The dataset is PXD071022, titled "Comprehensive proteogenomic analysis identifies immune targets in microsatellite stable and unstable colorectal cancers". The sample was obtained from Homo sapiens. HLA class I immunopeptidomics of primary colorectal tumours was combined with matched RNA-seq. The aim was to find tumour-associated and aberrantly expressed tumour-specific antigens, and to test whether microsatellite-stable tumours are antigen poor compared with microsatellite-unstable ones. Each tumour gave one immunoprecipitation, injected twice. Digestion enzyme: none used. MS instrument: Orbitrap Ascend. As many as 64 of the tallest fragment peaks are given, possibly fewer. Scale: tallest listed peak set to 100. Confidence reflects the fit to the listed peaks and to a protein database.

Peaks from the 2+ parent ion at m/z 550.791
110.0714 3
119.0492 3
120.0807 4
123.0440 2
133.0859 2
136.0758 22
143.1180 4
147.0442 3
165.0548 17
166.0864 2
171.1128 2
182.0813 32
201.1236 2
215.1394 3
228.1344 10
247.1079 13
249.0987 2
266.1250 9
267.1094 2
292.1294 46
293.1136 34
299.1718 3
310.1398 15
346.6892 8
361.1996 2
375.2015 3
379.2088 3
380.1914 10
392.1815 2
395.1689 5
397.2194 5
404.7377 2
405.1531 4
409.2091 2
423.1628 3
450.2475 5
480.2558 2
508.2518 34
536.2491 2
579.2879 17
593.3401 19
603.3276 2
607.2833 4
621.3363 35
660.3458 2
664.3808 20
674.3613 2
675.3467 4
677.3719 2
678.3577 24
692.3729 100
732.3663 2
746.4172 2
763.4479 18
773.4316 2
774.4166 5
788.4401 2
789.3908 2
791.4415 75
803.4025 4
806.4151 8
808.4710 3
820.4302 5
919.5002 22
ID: IEHQIAVQY (99%)
Modified residues: none
Elemental formula: C50H77N13O15
Calculated mass: 1099.5662 Da
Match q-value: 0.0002
Protein match: Transcription factor 7-like 2 (TCF7L2, Q9NQB0)
Protein positions: 143-151
Taxon: Homo sapiens
Residues the ladder does not order: I1-H3
Peak identities: 692.3729: b6 | 791.4415: b7 | 292.1294: y2-H2O | 621.3363: b5 | 508.2518: b4 | 293.1136: y2-NH3 | 182.0813: y1 | 919.5002: b8 | 136.0758: immonium Y | 664.3808: a6 | 593.3401: a5 | 763.4479: a7 | 310.1398: y2 | 228.1344: int. VQ | 380.1914: b3 | 266.1250: int. HQ | 346.6892: b6²⁺ | 395.1689: int. EHQ | 450.2475: int. HQIA | 774.4166: b7-NH3 | 143.1180: int. AV-CO | 675.3467: b6-NH3 | 215.1394: a2 | 379.2088: int. HQI | 110.0714: immonium H | 299.1718: int. AVQ | 267.1094: int. EH | 480.2558: a4 | 392.1815: y3-NH3 | 773.4316: b7-H2O | 674.3613: b6-H2O | 249.0987: int. EH-H2O | 171.1128: int. AV | 409.2091: y3 | 603.3276: b5-H2O